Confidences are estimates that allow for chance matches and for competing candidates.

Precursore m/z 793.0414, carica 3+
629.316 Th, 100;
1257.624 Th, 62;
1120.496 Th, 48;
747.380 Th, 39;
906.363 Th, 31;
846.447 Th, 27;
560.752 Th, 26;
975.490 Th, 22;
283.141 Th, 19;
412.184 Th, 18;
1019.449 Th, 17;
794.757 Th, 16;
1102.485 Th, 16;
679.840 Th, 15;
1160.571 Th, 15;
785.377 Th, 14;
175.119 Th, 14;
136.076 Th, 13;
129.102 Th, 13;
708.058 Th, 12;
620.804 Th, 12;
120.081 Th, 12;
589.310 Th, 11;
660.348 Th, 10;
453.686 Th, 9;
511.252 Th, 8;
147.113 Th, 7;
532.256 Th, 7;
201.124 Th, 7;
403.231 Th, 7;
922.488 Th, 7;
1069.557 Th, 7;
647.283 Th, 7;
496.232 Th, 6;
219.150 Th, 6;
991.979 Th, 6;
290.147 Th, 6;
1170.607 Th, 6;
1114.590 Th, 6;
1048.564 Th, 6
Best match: SGC[Carbamidomethyl]KVDGSDITPGQEVSAWIDR [confident, 99%]
Elemental formula: C99H157N29O37S
Measured neutral mass: 2376.102 Da
Marked peaks: 175.119 y1, 283.141 PGQ internal, 290.147 y2, 403.231 y3, 412.184 PGQE internal, 453.686 b9++, 511.252 PGQEV internal, 532.256 b5, 560.752 b11++, 589.310 y4, 620.804 y11-NH3++, 629.316 y11++, 647.283 b6, 660.348 y5, 679.840 y12++, 747.380 y6, 785.377 y14-NH3++, 846.447 y7, 906.363 b9, 975.490 y8, 1019.449 b10, 1102.485 b11-H2O, 1120.496 b11, 1160.571 y10, 1257.624 y11

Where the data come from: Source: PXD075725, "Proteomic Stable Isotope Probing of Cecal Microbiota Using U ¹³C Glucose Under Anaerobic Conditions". Sample conditions: organism: mouse cecal microbiota; treatment: 100% U-13C glucose labelling; medium: deoxygenated M9 medium with 0.3 g/L sodium thioglycolate; setting: anaerobic incubation. For digestion, trypsin was used. Spectra from Orbitrap Fusion Lumos, fragmentation method HCD.